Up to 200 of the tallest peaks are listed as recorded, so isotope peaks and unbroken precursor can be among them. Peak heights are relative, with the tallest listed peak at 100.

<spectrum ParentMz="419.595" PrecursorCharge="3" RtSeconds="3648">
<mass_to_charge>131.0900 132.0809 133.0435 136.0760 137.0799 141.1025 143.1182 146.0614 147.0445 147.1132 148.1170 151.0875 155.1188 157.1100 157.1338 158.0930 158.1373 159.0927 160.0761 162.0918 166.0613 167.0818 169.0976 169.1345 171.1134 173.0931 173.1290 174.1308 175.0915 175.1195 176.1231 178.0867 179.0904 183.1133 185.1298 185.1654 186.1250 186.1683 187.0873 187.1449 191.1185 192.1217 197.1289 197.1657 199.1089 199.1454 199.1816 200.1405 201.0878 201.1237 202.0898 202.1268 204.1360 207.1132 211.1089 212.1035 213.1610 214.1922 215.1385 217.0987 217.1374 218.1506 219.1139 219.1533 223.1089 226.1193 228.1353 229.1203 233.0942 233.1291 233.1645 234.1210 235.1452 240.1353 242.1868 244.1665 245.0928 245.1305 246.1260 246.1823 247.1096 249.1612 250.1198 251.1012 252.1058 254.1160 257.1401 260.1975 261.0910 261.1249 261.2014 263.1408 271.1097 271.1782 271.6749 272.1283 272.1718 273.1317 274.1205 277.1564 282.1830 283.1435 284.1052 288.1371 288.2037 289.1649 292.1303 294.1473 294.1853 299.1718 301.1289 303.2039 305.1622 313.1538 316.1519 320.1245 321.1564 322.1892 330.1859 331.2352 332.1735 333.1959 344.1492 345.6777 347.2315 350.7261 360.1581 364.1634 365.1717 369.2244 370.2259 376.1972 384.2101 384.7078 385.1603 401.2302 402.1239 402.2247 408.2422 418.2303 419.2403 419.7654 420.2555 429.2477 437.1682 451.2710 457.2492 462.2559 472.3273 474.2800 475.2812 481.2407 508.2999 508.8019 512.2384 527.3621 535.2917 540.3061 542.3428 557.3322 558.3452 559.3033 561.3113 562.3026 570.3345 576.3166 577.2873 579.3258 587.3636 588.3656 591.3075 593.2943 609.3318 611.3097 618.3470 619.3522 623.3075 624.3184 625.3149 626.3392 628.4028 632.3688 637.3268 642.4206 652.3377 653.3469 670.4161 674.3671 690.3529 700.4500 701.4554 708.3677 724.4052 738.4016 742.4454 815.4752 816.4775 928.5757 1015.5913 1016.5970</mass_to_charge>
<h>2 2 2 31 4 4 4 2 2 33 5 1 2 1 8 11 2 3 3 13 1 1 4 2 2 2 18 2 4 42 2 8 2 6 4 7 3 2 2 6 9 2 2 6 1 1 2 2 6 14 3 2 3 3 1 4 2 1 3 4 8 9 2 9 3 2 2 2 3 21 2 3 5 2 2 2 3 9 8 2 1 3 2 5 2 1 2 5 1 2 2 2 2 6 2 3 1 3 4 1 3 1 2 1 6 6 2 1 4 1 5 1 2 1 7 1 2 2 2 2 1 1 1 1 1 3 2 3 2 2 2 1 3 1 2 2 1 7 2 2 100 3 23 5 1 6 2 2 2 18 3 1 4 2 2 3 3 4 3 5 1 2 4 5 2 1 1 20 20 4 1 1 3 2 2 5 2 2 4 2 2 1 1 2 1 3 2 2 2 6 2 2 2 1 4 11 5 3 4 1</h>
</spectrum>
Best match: KISLDILK(+57.02)NR (probable)
Modifications: carbamidomethylation on K8 | Bond coverage: 7 of 9 | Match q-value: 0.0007 | Measured neutral mass: 1255.763 Da | Order not shown by the fragments: K1-I2, S3-L4
Ion assignments: 175.1195 = y1, 289.1649 = y2, 474.2800 = y3, 587.3636 = y4, 294.1853 = y4^2+, 700.4500 = y5, 350.7261 = y5^2+, 815.4752 = y6, 408.2422 = y6^2+, 1015.5913 = y8, 508.2999 = y8^2+, 242.1868 = b2, 557.3322 = b5, 670.4161 = b6, 157.1100 = y1-H2O, 158.0930 = y1-NH3, 457.2492 = y3-NH3, 570.3345 = y4-NH3, 540.3061 = b5-NH3, 214.1922 = a2, 642.4206 = a6, 316.1519 = internal SLD, 176.1231 = y1 isotope, 475.2812 = y3 isotope, 508.8019 = y8^2+ isotope, 588.3656 = y4 isotope, 701.4554 = y5 isotope, 816.4775 = y6 isotope, 1016.5970 = y8 isotope

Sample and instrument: The biological source of the sample is Bombyx mori. Sample details: material: whole animal; time: pupa, day 3 post-pupation; stage: pupa. The proteins had been digested by trypsin. The fragmentation method was HCD, and the measurements were made on Orbitrap Exploris 480.